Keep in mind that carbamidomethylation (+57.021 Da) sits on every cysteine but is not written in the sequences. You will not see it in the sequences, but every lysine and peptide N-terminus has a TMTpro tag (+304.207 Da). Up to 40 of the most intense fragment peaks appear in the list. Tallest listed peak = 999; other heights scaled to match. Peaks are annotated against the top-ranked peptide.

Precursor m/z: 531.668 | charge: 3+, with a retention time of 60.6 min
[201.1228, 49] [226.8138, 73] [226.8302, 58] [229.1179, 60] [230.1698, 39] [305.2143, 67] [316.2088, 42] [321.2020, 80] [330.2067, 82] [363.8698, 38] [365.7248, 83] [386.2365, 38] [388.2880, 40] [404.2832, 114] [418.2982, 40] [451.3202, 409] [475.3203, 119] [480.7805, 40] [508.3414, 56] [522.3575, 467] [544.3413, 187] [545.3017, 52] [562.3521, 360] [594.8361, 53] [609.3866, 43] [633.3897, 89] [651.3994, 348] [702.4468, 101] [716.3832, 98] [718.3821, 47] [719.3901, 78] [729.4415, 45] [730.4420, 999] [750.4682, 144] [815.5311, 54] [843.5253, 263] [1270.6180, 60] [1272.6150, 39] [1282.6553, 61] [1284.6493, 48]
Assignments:
* 451.3202 = y1 +K
* 522.3575 = y2 +A
* 651.3994 = y3 +E
* 750.4682 = y4 +V
* 404.2832 = b1 +V
* 475.3203 = b2 +A
* 562.3521 = b3 +S
* 730.4420 = b5 +PA
* 843.5253 = b6 +I
* 633.3897 = y3-H2O
* 544.3413 = b3-H2O
* 702.4468 = a5
* 815.5311 = a6
* 201.1228 = int VE-CO
* 229.1179 = int VE
* 305.2143 = tag ion
Top candidate: VASPAIVEAK, 99%
Molecular formula: C60[13C]14H127N13[15N]4O20; Monoisotopic mass: 1591.9794 Da; Explained intensity: 74%; Backbone bonds with an ion: 8 of 9

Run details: For digestion, trypsin was used. Source instrument: Orbitrap Fusion Lumos.